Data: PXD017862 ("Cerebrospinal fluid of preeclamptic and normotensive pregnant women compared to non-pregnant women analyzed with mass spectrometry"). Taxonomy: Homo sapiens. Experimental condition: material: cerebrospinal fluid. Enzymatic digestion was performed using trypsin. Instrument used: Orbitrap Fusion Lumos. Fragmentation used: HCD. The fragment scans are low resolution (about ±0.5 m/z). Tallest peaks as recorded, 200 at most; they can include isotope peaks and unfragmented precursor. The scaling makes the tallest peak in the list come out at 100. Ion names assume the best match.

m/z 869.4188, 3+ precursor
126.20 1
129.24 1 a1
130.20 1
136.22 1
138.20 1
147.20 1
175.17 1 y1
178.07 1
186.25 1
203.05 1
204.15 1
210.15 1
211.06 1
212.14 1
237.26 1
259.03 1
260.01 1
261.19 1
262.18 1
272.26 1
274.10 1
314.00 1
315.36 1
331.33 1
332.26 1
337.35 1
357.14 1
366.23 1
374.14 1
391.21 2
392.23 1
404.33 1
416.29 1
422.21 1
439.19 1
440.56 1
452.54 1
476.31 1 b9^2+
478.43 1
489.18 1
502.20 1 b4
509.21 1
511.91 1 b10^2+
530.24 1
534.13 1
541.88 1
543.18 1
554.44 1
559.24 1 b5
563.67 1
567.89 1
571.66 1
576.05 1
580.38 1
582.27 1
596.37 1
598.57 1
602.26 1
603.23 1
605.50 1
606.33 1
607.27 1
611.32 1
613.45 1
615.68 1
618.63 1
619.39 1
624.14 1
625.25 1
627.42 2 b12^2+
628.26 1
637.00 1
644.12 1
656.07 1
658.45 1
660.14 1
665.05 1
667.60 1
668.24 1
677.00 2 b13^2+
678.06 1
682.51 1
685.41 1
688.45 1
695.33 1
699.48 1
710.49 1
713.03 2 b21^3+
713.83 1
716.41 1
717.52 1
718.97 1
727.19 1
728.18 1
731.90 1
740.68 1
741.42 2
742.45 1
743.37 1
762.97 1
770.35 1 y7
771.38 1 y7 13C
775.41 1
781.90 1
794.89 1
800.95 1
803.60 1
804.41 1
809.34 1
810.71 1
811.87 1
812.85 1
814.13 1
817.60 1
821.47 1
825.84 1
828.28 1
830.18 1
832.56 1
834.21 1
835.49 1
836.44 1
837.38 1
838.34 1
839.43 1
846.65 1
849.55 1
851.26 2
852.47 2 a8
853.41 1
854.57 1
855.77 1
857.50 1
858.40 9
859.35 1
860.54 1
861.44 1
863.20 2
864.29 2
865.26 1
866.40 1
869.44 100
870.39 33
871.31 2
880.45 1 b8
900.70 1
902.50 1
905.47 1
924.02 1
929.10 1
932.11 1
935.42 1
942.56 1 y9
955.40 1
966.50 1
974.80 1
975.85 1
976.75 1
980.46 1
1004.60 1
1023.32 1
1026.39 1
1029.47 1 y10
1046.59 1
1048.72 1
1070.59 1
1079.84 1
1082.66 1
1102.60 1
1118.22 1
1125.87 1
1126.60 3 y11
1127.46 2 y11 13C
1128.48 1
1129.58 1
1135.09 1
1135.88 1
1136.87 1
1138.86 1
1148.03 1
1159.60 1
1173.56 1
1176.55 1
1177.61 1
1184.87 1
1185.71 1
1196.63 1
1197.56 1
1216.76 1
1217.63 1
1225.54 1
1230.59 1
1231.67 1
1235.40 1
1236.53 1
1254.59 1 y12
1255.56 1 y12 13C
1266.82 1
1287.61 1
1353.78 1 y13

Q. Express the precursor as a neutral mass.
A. The value is 2605.235 Da, the product of (m/z − 1.00728) and 3.

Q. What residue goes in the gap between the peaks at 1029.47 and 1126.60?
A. Spacing 97.13 -> proline (P), residue mass 97.05.

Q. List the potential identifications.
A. RDDDGALHAACQVQPSATLDAAQPR
ID confidence: 99%

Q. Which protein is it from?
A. Extracellular superoxide dismutase [Cu-Zn] (SOD3, P08294), residues 53 to 77.

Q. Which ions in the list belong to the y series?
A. y1, y7, y9, y10, y11, y12 and y13.